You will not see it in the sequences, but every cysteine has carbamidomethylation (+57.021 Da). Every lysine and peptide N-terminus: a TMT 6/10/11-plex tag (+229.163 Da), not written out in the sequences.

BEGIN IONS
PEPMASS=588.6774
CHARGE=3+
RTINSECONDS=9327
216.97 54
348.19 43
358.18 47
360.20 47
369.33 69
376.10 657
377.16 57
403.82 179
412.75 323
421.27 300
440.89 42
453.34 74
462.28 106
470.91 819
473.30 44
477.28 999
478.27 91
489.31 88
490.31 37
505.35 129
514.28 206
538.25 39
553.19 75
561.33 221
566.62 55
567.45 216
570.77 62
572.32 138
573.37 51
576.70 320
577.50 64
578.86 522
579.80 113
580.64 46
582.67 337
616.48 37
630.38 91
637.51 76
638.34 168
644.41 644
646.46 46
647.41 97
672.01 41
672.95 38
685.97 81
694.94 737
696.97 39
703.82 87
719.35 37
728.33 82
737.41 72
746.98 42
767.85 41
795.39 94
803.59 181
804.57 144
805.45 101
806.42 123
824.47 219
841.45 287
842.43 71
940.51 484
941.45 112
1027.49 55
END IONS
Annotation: 358.18 is b1+, 369.33 is y4++, 376.10 is y1+, 377.16 is y1+ isotope, 403.82 is y5-H2O++, 412.75 is y5++, 421.27 is b5++, 462.28 is y6++, 470.91 is b6++, 477.28 is y2+, 478.27 is y2+ isotope, 505.35 is b7-H2O++, 514.28 is b7++, 572.32 is y3-H2O+, 578.86 is b8-H2O++, 582.67 is p-H2O+++, 638.34 is y9-H2O++, 644.41 is b9++, 647.41 is y9++, 685.97 is b10-H2O++, 694.94 is b10++, 703.82 is y10++, 719.35 is y4-H2O+, 728.33 is b4+, 737.41 is y4+, 806.42 is y5-H2O+, 824.47 is y5+, 841.45 is b5+, 842.43 is b5+ isotope, 940.51 is b6+, 941.45 is b6+ isotope, 1027.49 is b7+
Best candidate: QIPCIVSM[Oxidation]LTK - 0.99
Modified residues: oxidation on M8
Molecular formula: C72[13C]8H140N16[15N]2O21S2
Error: +0.7 ppm
Share of listed intensity explained: 76%
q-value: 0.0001
Protein match: Caspase-3 (CASP3, P42574)
Location: 261-271
Protein's organism: Homo sapiens
Measured neutral mass: 1763.010 Da

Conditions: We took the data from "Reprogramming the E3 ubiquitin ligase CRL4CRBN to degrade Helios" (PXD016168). Taxonomy: Homo sapiens. The protein sample was treated with trypsin for digestion. Fragmentation: CID; instrument: Orbitrap Fusion Lumos. Fragment masses are of low resolution, good to about 0.5 m/z.